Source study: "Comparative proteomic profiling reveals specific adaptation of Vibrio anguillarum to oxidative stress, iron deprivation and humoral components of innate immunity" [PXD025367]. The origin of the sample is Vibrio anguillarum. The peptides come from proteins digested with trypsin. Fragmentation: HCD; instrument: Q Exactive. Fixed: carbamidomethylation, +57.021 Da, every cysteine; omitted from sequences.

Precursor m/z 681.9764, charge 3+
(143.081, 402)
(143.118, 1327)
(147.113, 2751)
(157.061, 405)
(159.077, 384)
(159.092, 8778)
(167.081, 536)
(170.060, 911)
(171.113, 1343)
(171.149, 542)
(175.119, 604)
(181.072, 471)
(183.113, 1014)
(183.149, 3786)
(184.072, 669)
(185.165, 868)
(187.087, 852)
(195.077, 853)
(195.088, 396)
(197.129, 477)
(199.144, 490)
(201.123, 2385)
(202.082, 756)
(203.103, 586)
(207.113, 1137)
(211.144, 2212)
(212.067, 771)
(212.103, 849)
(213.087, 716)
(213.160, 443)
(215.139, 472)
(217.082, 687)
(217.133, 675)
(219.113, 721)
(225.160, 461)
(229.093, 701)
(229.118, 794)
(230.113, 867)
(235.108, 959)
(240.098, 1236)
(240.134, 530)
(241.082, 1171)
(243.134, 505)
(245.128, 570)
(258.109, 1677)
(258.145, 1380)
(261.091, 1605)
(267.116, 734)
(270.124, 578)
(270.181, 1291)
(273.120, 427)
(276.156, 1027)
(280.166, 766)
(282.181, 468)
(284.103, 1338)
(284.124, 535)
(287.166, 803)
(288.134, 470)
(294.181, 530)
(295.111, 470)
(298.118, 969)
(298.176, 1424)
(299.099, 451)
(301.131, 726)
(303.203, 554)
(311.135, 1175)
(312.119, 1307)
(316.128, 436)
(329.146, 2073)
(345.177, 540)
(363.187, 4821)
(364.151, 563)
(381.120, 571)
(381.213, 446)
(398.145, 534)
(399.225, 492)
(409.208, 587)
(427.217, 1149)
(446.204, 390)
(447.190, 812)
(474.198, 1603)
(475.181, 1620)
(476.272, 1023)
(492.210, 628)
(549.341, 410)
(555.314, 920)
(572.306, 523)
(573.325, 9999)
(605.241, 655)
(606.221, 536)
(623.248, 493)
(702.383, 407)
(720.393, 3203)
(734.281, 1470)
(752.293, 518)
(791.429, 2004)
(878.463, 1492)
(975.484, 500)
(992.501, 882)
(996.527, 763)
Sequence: QEAYMEWNNSAFPLSEK
ID confidence: secure
Modifications: none; Monoisotopic mass: 2042.9044 Da; Mass error: +1.5 ppm; Share of listed intensity explained: 75%; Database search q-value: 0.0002; Measured neutral mass: 2042.907 Da; Order taken from the database: Q1-E2, W7-N8
Annotation: 147.113: y1, 276.156: y2, 363.187: y3, 476.272: y4, 573.325: y5, 287.166: y5^2+, 720.393: y6, 791.429: y7, 878.463: y8, 992.501: y9, 258.109: b2, 329.146: b3, 492.210: b4, 623.248: b5, 752.293: b6, 258.145: y2-18, 345.177: y3-18, 555.314: y5-18, 702.383: y6-18, 975.484: y9-17, 240.098: b2-18, 241.082: b2-17, 311.135: b3-18, 312.119: b3-17, 474.198: b4-18, 475.181: b4-17, 605.241: b5-18, 606.221: b5-17, 734.281: b6-18, 230.113: a2, 159.077: internal SA, 183.113: internal LS-18, 183.149: internal PL-28, 184.072: internal NS-18, 201.123: internal LS, 202.082: internal NS, 207.113: internal AY-28, 211.144: internal PL, 217.082: internal SE, 217.133: internal FP-28, 219.113: internal AF, 229.093: internal NN, 235.108: internal AY, 245.128: internal FP, 261.091: internal ME, 267.116: internal YM-28, 273.120: internal NSA, 280.166: internal PLS-18, 288.134: internal EW-28, 295.111: internal YM, 298.118: internal EW-18, 298.176: internal PLS, 301.131: internal WN, 316.128: internal EW, 364.151: internal EAY, 427.217: internal PLSE, 159.092: imm. W